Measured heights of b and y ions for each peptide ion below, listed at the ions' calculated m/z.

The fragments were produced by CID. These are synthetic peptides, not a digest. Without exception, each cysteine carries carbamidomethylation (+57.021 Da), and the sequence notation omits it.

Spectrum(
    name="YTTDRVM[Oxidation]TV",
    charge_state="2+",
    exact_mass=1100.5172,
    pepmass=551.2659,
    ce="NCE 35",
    ions=[(219.134, 38, "y2"), (265.118, 40, "b2"), (366.169, 18, "y3"), (419.210, 7, "y7^2+"), (442.203, 13, "b7^2+"), (465.238, 11, "y4"), (469.734, 9, "y8^2+"), (481.193, 4, "b4"), (492.726, 62, "b8^2+"), (621.339, 7, "y5"), (637.294, 16, "b5"), (736.366, 53, "y6"), (837.413, 100, "y7"), (883.398, 82, "b7"), (938.461, 9, "y8"), (984.445, 7, "b8")]
)

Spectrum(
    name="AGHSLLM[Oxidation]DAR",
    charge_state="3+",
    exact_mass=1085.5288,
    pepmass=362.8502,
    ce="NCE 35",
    ions=[(129.066, 1, "b2"), (175.119, 15, "y1"), (246.156, 100, "y2"), (254.613, 33, "y4^2+"), (266.125, 2, "b3"), (290.166, 25, "b6^2+"), (311.155, 20, "y5^2+"), (353.157, 2, "b4"), (411.213, 2, "y7^2+"), (421.197, 26, "b8^2+"), (466.241, 15, "b5"), (479.742, 1, "y8^2+"), (508.218, 93, "y4"), (579.325, 23, "b6"), (621.302, 2, "y5")]
)

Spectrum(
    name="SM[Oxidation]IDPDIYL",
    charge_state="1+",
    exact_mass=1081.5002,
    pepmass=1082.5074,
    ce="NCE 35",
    ions=[(463.186, 4, "b4"), (560.238, 2, "b5"), (620.329, 24, "y5"), (675.265, 7, "b6"), (735.356, 4, "y6"), (788.349, 100, "b7"), (848.440, 2, "y7"), (951.413, 72, "b8")]
)